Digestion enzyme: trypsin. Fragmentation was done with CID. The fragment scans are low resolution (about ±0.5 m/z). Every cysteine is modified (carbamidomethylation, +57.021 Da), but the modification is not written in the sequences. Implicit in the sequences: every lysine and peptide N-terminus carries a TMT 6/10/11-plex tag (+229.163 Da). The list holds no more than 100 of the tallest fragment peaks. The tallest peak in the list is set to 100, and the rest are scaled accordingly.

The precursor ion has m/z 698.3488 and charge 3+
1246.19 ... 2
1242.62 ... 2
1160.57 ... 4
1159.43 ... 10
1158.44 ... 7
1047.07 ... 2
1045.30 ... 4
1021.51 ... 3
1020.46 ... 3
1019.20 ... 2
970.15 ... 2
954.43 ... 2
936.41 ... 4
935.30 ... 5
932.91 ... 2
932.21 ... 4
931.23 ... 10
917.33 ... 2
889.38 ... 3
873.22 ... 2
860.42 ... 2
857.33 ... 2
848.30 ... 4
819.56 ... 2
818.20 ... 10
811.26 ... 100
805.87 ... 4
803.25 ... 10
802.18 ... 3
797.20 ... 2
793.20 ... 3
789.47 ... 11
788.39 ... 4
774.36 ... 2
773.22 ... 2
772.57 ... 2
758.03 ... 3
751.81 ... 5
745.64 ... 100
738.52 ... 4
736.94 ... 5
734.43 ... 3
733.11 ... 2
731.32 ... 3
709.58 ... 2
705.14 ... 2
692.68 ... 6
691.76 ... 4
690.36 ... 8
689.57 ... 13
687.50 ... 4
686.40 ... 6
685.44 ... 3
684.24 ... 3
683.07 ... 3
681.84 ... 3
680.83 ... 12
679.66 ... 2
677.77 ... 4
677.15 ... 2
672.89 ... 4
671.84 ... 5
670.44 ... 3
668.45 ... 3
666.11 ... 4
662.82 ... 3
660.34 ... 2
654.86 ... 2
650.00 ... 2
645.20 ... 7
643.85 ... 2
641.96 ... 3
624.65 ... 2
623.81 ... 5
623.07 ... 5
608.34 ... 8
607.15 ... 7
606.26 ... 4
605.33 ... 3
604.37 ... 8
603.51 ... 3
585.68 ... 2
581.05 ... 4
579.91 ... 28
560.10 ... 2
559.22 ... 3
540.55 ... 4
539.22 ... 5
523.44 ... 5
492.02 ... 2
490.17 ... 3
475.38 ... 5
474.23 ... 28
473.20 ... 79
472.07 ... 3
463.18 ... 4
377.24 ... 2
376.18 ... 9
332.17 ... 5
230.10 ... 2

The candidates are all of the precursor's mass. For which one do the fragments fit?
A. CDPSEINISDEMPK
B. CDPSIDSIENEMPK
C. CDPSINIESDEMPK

Option A. Ion matches (b and y): 11 for A, 8 for B and 9 for C.

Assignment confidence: 0.99
What each peak is: 811.26 is b12^2, 745.64 is b11^2, 473.20 is y2, 474.23 is y2+i, 579.91 is b8^2, 680.83 is b10^2, 931.23 is b6, 818.20 is b5, 376.18 is y1, 604.37 is y3, 1158.44 is b8, 935.30 is y6, 1045.30 is b7, 932.21 is b6+i, 848.30 is y5, 605.33 is y3+i, 377.24 is y1+i